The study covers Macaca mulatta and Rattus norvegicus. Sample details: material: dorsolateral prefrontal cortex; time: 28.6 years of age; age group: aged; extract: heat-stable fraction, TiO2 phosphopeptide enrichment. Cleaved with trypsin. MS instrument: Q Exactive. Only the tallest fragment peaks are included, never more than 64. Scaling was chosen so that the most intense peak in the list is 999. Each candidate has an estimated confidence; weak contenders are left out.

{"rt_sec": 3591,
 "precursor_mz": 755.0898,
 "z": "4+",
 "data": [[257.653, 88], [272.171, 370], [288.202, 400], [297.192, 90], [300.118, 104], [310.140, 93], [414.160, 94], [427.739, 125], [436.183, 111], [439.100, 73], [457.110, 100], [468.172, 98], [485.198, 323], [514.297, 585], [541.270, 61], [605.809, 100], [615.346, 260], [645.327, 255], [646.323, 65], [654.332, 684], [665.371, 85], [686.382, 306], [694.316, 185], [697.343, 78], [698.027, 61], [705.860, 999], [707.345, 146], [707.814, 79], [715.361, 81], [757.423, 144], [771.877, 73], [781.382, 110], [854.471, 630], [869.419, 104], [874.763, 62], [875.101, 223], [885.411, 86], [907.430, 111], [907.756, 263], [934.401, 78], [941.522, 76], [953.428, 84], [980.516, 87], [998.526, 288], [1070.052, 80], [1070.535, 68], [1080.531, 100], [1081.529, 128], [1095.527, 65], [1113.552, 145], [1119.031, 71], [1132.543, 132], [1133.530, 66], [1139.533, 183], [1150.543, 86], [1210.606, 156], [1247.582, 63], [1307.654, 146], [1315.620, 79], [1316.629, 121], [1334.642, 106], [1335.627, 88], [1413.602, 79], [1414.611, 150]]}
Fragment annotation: 288.202 -> y2; 514.297 -> y4; 257.653 -> y4^2; 615.346 -> y5; 686.382 -> y6; 757.423 -> y7; 854.471 -> y8; 427.739 -> y8^2; 998.526 -> y10; 1113.552 -> y11; 1210.606 -> y12; 605.809 -> y12^2; 1307.654 -> y13; 654.332 -> y13^2; 980.516 -> y10-18; 645.327 -> y13-18^2; 885.411 -> y17-17^2; 1119.031 -> y22-17^2; 1133.530 -> b12-98; 1413.602 -> b28-17^2; 297.192 -> int. PAK; 310.140 -> int. PPD
Best candidate: AQPS(ph)DNAPAKGNKS(ph)PSPPDGSPAATPEIR
How sure: 45%
Runners-up: AQPSDNAPAKGNKS(ph)PS(ph)PPDGSPAATPEIR - 25%; AQPS(ph)DNAPAKGNKSPS(ph)PPDGSPAATPEIR - 20%
The site of the modification is ambiguous.
Neutral mass: 3016.330 Da